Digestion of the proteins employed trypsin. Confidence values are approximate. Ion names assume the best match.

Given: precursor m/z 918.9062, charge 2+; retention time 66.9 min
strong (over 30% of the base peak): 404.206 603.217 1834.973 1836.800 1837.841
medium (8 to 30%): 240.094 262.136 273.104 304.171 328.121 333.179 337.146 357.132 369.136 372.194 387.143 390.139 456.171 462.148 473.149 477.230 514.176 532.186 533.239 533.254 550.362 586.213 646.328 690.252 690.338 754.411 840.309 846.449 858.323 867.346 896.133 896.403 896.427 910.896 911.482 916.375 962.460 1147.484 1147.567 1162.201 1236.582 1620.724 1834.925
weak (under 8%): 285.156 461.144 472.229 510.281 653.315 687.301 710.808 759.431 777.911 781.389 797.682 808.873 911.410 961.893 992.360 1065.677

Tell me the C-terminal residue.
Lysine, i.e. K.

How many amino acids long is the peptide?
Its length is 17 residues.

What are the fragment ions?
y2 = 262.136; y3 = 333.179; y4 = 404.206; y5 = 533.254; y6 = 646.328; y7 = 759.431; y8 = 846.449; y10 = 1147.567; y12++ = 653.315; y15 = 1620.724; b4 = 461.144; b5 = 532.186; b6 = 603.217; b7 = 690.252; y9-H2O++ = 472.229; b5-H2O = 514.176; b8-H2O = 858.323; precursor = 1836.800

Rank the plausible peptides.
1. SEEDAASWDSLLEAADK - high

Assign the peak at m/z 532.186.
That peak, m/z 532.186, is b5: the first 5 residues (SEEDA), charge 1+.

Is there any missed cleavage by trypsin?
No missed cleavages.